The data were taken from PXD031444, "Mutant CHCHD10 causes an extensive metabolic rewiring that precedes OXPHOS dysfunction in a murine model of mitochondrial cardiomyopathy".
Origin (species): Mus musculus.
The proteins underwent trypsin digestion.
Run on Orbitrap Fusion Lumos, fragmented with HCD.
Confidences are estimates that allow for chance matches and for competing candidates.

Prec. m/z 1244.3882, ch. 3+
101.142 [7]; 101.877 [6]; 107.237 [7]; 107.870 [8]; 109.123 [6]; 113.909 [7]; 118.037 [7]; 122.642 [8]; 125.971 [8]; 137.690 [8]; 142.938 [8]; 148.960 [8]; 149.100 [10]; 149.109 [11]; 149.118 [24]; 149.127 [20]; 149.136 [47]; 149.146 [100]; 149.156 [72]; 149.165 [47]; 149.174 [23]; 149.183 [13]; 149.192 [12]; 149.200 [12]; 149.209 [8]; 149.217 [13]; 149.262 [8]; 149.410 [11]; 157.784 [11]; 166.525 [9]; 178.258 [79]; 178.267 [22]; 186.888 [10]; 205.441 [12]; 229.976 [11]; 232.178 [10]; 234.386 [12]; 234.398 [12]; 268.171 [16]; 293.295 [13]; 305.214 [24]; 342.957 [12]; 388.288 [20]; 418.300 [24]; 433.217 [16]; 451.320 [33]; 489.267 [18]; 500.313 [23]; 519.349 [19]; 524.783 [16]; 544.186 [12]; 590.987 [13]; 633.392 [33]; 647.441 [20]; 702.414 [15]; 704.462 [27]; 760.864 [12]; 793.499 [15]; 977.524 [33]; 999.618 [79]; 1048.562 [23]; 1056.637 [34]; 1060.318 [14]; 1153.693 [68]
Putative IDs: {"(tmtpro)-LTNSAGEATETLNVIVLDK(tmtpro)PGPPTGPVK(tmtpro)": "90%"}
Formula: C148[13C]21H283N35[15N]6O51
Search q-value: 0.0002
Protein match: Titin (Ttn, A2ASS6)
Order taken from the database: S4-E7, T9-D18, P22-T24, P26-V27
Peak annotations: 305.214 -> whole tag | 418.300 -> b1 | 451.320 -> y1 | 500.313 -> y7++ | 519.349 -> b2 | 633.392 -> b3 | 647.441 -> y3 | 702.414 -> b4-H2O | 704.462 -> y4 | 793.499 -> y10++ | 977.524 -> b7 | 999.618 -> y7 | 1048.562 -> b8 | 1056.637 -> y8 | 1153.693 -> y9